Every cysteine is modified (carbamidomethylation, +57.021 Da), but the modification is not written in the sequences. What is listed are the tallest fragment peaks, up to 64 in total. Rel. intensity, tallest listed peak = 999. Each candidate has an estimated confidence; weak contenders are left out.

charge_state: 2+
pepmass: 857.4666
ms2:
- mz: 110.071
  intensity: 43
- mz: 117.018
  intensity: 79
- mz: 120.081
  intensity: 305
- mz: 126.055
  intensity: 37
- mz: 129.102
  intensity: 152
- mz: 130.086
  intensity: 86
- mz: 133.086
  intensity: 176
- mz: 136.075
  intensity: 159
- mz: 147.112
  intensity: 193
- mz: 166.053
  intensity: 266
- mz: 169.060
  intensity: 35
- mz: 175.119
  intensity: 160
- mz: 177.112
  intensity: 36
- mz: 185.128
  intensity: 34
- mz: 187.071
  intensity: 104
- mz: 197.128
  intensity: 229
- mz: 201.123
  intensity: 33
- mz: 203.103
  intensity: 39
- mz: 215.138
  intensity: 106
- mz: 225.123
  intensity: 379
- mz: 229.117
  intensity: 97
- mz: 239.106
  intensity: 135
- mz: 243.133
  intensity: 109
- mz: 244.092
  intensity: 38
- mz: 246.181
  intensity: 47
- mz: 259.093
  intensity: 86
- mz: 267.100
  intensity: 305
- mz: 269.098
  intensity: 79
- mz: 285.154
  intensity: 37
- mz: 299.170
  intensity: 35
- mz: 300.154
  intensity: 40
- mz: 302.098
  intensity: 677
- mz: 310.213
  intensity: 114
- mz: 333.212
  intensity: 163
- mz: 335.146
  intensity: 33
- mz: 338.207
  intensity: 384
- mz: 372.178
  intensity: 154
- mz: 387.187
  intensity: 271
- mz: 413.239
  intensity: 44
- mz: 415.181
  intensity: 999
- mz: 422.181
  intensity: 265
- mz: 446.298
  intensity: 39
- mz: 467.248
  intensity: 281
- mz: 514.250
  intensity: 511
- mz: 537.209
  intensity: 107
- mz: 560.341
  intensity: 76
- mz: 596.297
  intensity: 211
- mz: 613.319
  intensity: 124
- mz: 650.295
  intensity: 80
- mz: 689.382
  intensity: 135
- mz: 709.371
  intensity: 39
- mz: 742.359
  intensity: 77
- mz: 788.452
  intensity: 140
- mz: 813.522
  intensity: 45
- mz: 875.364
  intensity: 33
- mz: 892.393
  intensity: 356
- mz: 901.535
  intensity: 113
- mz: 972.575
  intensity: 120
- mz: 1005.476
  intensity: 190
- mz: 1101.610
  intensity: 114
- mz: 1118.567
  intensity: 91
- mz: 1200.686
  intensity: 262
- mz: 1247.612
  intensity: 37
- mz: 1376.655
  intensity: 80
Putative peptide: (+27.99)-SADLVVEAIVENISVK - 0.90
Elemental formula: C75H128N18O27
Monoisotopic mass: 1712.9196 Da
Precursor mass error: -0.6 ppm
Matched intensity: 47%
Neutral mass: 1712.919 Da
Peak identities: 129.102 (y1-H2O); 130.086 (y1-NH3); 147.112 (y1); 169.060 (b2-H2O); 185.128 (internal AI); 187.071 (b2); 201.123 (internal IS); 229.117 (internal DL); 244.092 (internal EN); 246.181 (y2); 300.154 (internal ADL); 302.098 (b3); 333.212 (y3); 387.187 (a4); 413.239 (internal VEAI); 415.181 (b4); 446.298 (y4); 514.250 (b5); 560.341 (y5); 613.319 (b6); 689.382 (y6); 742.359 (b7); 788.452 (y7); 901.535 (y8); 972.575 (y9); 1101.610 (y10); 1200.686 (y11)

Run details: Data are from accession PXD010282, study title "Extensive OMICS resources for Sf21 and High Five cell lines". Organisms in this study: Spodoptera frugiperda and Trichoplusia ni. The sample: strain: Sf21; material: cells; extract: tryptic peptides, high pH reversed-phase prefractionated; method: MaxQuant Andromeda peak list, HCD FTMS. Proteolysis was carried out with trypsin. Charge deconvolution was applied to those fragments whose charge was readable.